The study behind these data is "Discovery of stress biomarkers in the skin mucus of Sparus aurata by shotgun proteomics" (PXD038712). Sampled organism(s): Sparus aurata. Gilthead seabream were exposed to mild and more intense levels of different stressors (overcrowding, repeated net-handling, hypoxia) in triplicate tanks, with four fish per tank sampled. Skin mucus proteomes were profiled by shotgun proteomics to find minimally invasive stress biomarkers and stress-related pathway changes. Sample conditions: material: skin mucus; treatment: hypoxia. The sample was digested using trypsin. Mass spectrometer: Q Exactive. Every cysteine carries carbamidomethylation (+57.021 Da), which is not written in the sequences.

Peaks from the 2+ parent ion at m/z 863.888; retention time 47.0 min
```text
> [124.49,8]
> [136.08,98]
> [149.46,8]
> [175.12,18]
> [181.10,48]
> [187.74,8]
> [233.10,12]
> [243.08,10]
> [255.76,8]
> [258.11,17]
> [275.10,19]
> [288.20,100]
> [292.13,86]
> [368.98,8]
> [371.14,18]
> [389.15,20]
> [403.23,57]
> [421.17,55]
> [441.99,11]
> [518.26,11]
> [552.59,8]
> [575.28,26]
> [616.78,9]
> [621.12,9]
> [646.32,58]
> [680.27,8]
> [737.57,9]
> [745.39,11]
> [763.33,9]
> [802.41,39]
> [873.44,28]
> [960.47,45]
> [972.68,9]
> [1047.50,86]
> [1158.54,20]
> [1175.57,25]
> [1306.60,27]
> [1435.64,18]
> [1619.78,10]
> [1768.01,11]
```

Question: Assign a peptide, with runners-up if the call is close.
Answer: YQEMQSSAGVAGDDLR [0.99]

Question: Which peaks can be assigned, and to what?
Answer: 136.08 (imm(Y)), 175.12 (y1), 258.11 (internal QE), 275.10 (b2-NH3), 288.20 (y2), 292.13 (b2), 371.14 (internal QEM-H2O), 389.15 (internal QEM), 403.23 (y3), 421.17 (b3), 518.26 (y4), 575.28 (y5), 646.32 (y6), 680.27 (b5), 745.39 (y7), 802.41 (y8), 873.44 (y9), 960.47 (y10), 1047.50 (y11), 1158.54 (y12-NH3), 1175.57 (y12), 1306.60 (y13), 1435.64 (y14)

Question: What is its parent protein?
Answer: Keratin 5 (LOC115584555, A0A671UA90), residues 353 to 368.